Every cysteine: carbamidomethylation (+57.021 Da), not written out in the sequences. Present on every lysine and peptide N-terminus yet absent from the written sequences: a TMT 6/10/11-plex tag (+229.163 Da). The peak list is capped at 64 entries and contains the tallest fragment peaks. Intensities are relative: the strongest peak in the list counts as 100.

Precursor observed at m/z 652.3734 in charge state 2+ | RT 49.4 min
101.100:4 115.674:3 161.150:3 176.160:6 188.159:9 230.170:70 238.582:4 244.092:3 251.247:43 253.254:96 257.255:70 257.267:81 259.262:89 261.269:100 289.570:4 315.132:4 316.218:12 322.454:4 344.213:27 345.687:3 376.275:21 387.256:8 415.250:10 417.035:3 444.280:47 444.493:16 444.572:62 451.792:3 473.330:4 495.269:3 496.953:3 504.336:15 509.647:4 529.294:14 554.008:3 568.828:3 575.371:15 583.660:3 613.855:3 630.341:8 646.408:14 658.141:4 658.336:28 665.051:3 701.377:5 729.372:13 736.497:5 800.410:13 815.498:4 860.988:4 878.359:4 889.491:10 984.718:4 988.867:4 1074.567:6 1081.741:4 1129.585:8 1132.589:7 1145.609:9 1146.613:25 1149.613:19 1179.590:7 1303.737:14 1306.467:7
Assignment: NANEAAQK
Confidence: confident
Other candidates: none close
PTMs: only the fixed ones
Chemical formula: C49[13C]8H96N14[15N]2O18
Precursor error: +1.9 ppm
Explained intensity: 27%
Backbone bonds with an ion: 7 of 7
Neutral mass: 1302.732 Da
Residues the ladder does not order: none
Explained peaks: 230.17 -> intact tag | 316.22 -> a1 | 344.21 -> b1 | 376.28 -> y1 | 387.26 -> a2 | 415.25 -> b2 | 504.34 -> y2 | 529.29 -> b3 | 575.37 -> y3 | 630.34 -> a4 | 646.41 -> y4 | 658.34 -> b4 | 701.38 -> a5 | 729.37 -> b5 | 800.41 -> b6 | 889.49 -> y6 | 1303.74 -> precursor

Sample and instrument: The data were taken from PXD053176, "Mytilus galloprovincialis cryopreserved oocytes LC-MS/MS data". The material is from Mytilus galloprovincialis. The sample: material: oocytes; multiplexed conditions: seawater control, DMSO 1.5 M, ethylene glycol 1.5 M, each cryoprotectant with flash freezing or monitored slow freezing; fraction: 3. The peptides result from digestion with trypsin. MS used: LTQ Orbitrap Elite.